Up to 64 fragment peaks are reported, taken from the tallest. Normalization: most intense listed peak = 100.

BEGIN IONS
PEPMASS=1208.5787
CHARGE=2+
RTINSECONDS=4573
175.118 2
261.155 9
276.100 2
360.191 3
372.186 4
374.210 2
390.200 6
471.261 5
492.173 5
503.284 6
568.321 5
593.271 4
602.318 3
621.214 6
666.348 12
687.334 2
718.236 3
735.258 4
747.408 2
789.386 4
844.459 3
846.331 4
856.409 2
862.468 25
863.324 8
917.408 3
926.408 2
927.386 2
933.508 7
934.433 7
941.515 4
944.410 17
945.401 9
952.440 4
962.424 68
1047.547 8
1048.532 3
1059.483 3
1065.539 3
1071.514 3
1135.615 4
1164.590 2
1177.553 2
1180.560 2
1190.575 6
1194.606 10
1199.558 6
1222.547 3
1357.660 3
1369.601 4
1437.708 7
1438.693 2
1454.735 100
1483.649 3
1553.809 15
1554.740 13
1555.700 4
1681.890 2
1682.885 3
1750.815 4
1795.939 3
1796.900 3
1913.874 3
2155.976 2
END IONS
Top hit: C(pam)TTDENKVPYFNAPVYLENK
Confidence: moderate, 75%
Neutral mass: 2415.143 Da
What each peak is: 1454.735 y12; 962.424 b8; 862.468 y7; 944.410 b8-H2O; 1553.809 y13; 666.348 y5; 1194.606 y10; 945.401 b8-NH3; 261.155 y2; 1047.547 y9; 1437.708 y12-NH3; 933.508 y8; 934.433 a8; 1199.558 parent-H2O²⁺; 621.214 b5; 503.284 y4; 390.200 y3; 492.173 b4; 735.258 b6; 846.331 b7-NH3; 372.186 y3-H2O; 1750.815 b15; 1369.601 b11; 593.271 PYFNA internal; 602.318 PVYLE internal; 1795.939 y15; 844.459 y7-H2O; 1357.660 y11; 1913.874 b16; 1682.885 y14 M+1; 1483.649 b12; 718.236 b6-NH3; 1059.483 b9; 360.191 VPY internal; 1222.547 b10; 276.100 b2; 2155.976 b18; 1681.890 y14; 747.408 y6-H2O

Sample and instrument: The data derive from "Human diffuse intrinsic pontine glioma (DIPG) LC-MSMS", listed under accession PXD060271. Taxonomy: Homo sapiens. Proteins were subjected to digestion with trypsin. The instrument was Q Exactive HF, and the fragmentation method was HCD.